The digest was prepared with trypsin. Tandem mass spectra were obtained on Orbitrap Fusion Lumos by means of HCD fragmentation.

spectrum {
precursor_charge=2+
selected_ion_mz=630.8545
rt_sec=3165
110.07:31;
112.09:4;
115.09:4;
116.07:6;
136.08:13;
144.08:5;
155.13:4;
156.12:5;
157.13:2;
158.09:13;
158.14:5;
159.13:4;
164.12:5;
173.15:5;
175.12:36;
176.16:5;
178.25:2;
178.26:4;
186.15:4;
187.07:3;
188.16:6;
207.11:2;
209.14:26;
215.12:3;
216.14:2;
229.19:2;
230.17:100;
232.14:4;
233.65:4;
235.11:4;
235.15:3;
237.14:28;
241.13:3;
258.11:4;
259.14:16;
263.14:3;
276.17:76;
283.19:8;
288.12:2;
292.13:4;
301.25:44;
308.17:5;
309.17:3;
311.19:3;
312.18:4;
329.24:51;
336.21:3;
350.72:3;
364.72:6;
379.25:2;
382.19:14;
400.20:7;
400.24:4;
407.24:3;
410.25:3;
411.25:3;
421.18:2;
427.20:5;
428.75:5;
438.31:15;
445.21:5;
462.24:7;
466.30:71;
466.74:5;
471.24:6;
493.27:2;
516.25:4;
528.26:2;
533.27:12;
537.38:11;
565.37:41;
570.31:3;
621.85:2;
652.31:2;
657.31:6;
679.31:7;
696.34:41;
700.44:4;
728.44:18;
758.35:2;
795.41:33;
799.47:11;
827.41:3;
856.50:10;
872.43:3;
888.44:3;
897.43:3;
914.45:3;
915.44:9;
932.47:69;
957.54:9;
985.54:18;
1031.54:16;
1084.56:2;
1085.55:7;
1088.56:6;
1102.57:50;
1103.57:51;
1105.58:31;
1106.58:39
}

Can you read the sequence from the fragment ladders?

The precursor's neutral mass is 1259.694 Da, given m/z 630.8545 and charge 2+.

y series from the C-terminal end, starting value H2O + H+ (19.018):
y1 175.12: +156.10 = R
y2 276.17: +101.05 = T
y? 462.24: +186.07 = a gap, perhaps W, or A + D, or E + G
y? 533.27: +71.03 = A
y? 696.34: +163.07 = Y
y? 795.41: +99.07 = V
y? 932.47: +137.06 = H
What is left from the last y ion to MH+: 328.23 = V with the terminal +229.16

Take a proton (1.007) as the start and read the b series from the N-terminus:
b1 329.24: +328.23 = V with the terminal +229.16
b2 466.30: +137.06 = H
b3 565.37: +99.07 = V
b4 728.44: +163.07 = Y
b5 799.47: +71.03 = A
b6 856.50: +57.03 = G
b7 985.54: +129.04 = E
Beyond the last b ion, up to the whole peptide (MH+, less water): 257.15 = a gap, perhaps R + T

The sequence assigned to this spectrum is [TMT6plex]-VHVYAGETR, and its computed mass is 1259.683 Da.

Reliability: 0.99
Peak annotations: 110.07 -> immonium H | 112.09 -> immonium R-NH3 | 136.08 -> immonium Y | 158.09 -> y(1)-NH3 | 175.12 -> y(1) | 187.07 -> GE internal | 207.11 -> YA-CO internal | 209.14 -> HV-CO internal | 230.17 -> cleaved tag | 235.11 -> YA internal | 235.15 -> VY-CO internal | 237.14 -> HV internal | 258.11 -> AGE internal | 259.14 -> y(2)-NH3 | 263.14 -> VY internal | 276.17 -> y(2) | 288.12 -> GET internal | 292.13 -> YAG internal | 301.25 -> a(1) | 329.24 -> b(1) | 364.72 -> b(4)^2 | 400.20 -> HVY internal | 400.24 -> b(5)^2 | 421.18 -> YAGE internal | 428.75 -> b(6)^2 | 438.31 -> a(2) | 445.21 -> y(4)-NH3 | 462.24 -> y(4) | 466.30 -> b(2) | 466.74 -> y(8)^2 | 471.24 -> HVYA internal | 493.27 -> b(7)^2 | 516.25 -> y(5)-NH3 | 533.27 -> y(5) | 537.38 -> a(3) | 565.37 -> b(3) | 621.85 -> precursor-H2O^2 | 679.31 -> y(6)-NH3 | 696.34 -> y(6) | 700.44 -> a(4) | 728.44 -> b(4) | 795.41 -> y(7) | 799.47 -> b(5) | 856.50 -> b(6) | 914.45 -> y(8)-H2O | 915.44 -> y(8)-NH3 | 932.47 -> y(8) | 957.54 -> a(7) | 985.54 -> b(7)